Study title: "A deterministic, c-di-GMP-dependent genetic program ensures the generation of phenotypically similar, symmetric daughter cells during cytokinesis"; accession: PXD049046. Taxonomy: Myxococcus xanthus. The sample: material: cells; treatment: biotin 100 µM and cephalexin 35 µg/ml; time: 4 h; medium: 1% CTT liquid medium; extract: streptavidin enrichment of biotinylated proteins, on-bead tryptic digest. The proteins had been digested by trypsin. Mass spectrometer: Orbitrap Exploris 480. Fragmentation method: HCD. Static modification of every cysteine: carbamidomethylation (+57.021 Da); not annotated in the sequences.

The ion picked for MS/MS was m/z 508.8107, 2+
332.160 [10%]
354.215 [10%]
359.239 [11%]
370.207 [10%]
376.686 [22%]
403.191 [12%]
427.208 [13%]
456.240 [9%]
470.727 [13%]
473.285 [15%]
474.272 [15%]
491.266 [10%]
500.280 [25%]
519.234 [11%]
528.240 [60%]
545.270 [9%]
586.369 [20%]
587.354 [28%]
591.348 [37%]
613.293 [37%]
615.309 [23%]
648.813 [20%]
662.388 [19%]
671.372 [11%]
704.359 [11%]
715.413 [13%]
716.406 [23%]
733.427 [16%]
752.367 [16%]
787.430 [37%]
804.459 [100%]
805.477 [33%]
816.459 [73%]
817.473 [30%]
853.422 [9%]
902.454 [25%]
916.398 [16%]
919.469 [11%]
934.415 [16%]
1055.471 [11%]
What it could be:
  LVAAAPAYLK [90%]
Calculated mass: 1015.6066 Da
Bond coverage: 4 of 9
What each peak is: 591.35 [y5] | 662.39 [y6] | 733.43 [y7] | 804.46 [y8] | 716.41 [y7-NH3] | 787.43 [y8-NH3] | 332.16 [int(PAY)]